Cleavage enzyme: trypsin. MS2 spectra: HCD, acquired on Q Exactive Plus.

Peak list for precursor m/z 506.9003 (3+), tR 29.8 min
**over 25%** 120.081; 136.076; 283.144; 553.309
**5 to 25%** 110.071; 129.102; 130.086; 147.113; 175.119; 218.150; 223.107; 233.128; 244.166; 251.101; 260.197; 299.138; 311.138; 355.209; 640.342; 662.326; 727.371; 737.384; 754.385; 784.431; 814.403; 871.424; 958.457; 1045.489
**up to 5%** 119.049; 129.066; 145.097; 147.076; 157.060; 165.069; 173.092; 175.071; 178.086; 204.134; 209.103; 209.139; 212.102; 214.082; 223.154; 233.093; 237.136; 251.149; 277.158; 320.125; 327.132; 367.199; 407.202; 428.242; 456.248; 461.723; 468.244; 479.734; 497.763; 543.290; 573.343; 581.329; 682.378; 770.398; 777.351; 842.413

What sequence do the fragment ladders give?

From precursor m/z 506.9003 and charge 3+, the neutral mass comes to 1517.679 Da.

y series | from C-terminus | start H2O + H+ (19.018):
y1 147.113: +128.095 = K
y2 218.150: +71.037 = A
y3 355.209: +137.059 = H
y5 553.309: +198.100 = a gap (could be P + T, in either order)
y6 640.342: +87.033 = S
y7 727.371: +87.029 = S
y8 814.403: +87.032 = S
y9 871.424: +57.021 = G
y10 958.457: +87.033 = S
y11 1045.489: +87.032 = S
Remainder from the last y ion to MH+: 473.20 = a stretch of undetermined residues

Combined: {473.20}SSGSSS{198.100}HAK. These steps give only the mass of each gap.

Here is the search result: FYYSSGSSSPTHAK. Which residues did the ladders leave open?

473.20 Da is FYY, whose residues add up to 473.195.
198.100 Da is PT, whose residues add up to 198.100.
Its calculated mass is 1517.679 Da, and the precursor gives 1517.679.

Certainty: 99%
Fragment ions: y1+ 147.113, y2+ 218.150, y3+ 355.209, y5+ 553.309, y5++ 277.158, y6+ 640.342, y7+ 727.371, y8+ 814.403, y9+ 871.424, y10+ 958.457, y10++ 479.734, y11+ 1045.489, b2+ 311.138, y1-H2O+ 129.102, y1-NH3+ 130.086, a2+ 283.144, int(SS-CO) 147.076, int(SS-H2O) 157.060, int(SS) 175.071, int(HA) 209.103, int(YS-CO) 223.107, int(YS-H2O) 233.093, int(YS) 251.101, int(YY-CO) 299.138, int(YY) 327.132, int(PTHA) 407.202, imm H 110.071, imm F 120.081, imm Y 136.076